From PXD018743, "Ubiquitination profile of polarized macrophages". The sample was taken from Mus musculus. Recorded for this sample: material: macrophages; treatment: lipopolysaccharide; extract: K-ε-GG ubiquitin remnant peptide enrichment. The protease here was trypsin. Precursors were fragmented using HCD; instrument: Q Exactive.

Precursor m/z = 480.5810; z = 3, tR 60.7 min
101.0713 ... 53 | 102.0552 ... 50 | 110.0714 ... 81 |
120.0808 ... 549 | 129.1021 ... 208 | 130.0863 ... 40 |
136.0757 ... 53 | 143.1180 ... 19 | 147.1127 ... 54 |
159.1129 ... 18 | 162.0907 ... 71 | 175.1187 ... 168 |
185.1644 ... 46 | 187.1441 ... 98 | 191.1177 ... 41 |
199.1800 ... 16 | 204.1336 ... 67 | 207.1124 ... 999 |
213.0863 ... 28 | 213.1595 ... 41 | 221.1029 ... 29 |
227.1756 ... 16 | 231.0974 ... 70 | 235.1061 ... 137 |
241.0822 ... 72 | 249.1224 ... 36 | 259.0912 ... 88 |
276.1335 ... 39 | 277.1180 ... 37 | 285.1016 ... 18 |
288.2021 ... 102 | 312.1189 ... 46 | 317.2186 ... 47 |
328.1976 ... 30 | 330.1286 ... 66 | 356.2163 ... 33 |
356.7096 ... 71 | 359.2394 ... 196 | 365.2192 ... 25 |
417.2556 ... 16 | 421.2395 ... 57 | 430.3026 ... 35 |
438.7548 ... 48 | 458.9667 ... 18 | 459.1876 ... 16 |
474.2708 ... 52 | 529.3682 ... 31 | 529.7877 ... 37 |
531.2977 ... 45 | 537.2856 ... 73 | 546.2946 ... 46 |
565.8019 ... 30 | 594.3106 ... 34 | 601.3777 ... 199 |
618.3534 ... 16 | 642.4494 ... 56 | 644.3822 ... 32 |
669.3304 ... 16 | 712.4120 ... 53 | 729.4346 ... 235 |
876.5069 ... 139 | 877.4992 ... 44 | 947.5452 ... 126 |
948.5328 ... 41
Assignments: 175.1187 y1 +R, 288.2021 y2 +L, 359.2394 y3 +A, 601.3777 y4 +K[+114.0429], 729.4346 y5 +Q, 365.2192 y5^2+, 876.5069 y6 +F, 438.7548 y6^2+, 947.5452 y7 +A, 474.2708 y7^2+, 235.1061 b2 +SF, 712.4120 y5-17, 356.7096 y5-17^2+, 529.7877 y8-18^2+, 594.3106 y9-18^2+, 207.1124 a2, 231.0974 internal EE-28, 241.0822 internal EE-18, 249.1224 internal FE-28, 259.0912 internal EE, 276.1335 internal FQ, 277.1180 internal FE, 312.1189 internal EEA-18, 330.1286 internal EEA, 101.0713 Q immonium, 102.0552 E immonium, 120.0808 F immonium
Proposed peptide: SFEEAFQK[+114.0429]ALR
How sure: high, 99%
Modified residues: a diglycine remnant of ubiquitin on K8
Chemical formula: C64H98N18O20
Monoisotopic mass: 1438.7205 Da
Source protein: Multifunctional protein CAD (Cad, B2RQC6)
Protein positions: 771-781
Species: Mus musculus
Neutral mass: 1438.721 Da
Order not fixed by the main ion series: S1-F2